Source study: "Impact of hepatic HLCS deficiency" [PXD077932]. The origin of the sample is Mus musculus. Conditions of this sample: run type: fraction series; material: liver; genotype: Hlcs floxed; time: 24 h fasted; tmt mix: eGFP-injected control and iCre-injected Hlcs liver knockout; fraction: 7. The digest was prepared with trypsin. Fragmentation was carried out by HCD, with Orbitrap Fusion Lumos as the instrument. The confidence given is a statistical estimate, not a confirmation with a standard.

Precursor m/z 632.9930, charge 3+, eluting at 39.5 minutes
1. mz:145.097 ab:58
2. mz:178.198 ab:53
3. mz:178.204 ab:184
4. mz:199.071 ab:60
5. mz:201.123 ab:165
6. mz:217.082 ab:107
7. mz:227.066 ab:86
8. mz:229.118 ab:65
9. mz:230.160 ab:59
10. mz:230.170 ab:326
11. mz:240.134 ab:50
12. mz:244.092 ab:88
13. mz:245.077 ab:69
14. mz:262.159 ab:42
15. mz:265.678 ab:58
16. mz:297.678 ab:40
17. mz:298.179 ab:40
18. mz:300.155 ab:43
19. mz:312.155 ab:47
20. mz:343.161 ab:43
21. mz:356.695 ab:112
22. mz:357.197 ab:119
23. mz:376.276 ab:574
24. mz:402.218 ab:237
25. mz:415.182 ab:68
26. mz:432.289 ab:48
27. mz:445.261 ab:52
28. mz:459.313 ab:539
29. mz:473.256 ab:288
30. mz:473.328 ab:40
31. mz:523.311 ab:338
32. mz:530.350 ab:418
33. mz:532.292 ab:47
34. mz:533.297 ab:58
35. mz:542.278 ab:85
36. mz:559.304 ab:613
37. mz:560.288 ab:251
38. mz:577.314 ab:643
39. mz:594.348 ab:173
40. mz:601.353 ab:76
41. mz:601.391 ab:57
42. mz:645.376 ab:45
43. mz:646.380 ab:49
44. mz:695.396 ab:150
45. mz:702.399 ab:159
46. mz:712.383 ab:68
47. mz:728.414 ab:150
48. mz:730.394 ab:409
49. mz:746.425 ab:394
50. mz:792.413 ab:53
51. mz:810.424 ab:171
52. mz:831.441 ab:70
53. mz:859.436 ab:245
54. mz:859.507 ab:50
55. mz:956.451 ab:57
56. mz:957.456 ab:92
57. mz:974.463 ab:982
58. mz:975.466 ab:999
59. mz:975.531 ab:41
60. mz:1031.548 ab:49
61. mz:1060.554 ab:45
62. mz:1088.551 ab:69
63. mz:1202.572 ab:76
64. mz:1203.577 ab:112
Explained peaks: 376.276 = y1, 523.311 = y2, 262.159 = y2 2+, 594.348 = y3, 297.678 = y3 2+, 695.396 = y4, 810.424 = y5, 402.218 = b2, 473.256 = b3, 560.288 = b4, 730.394 = b5, 859.436 = b6, 974.463 = b7, 1202.572 = b9, 459.313 = y2-CH4SO, 230.160 = y2-CH4SO 2+, 530.350 = y3-CH4SO, 265.678 = y3-CH4SO 2+, 746.425 = y5-CH4SO, 792.413 = y5-H2O, 859.507 = y6-CH4SO, 542.278 = b4-H2O, 712.383 = b5-H2O, 356.695 = b5-H2O 2+, 956.451 = b7-H2O, 445.261 = a3, 532.292 = a4, 702.399 = a5, 831.441 = a6, 199.071 = int(DT-H2O), 201.123 = int(DI-CO), 217.082 = int(DT), 227.066 = int(ED-H2O), 229.118 = int(DI), 245.077 = int(ED), 300.155 = int(K[+42.0106]E), 415.182 = int(K[+42.0106]ED), 230.170 = tag ion, 975.466 = b7 M+1, 1203.577 = b9 M+1
Possible identities: {"[+229.1629]-GDASK[+42.0106]EDIDTAM[+15.9949]K[+229.1629]": "90%"}
Precursor mass error: +1.0 ppm
Share of listed intensity explained: 75%
Bonds covered: 11 of 12
Neutral mass: 1895.957 Da
Order not shown by the fragments: G1-D2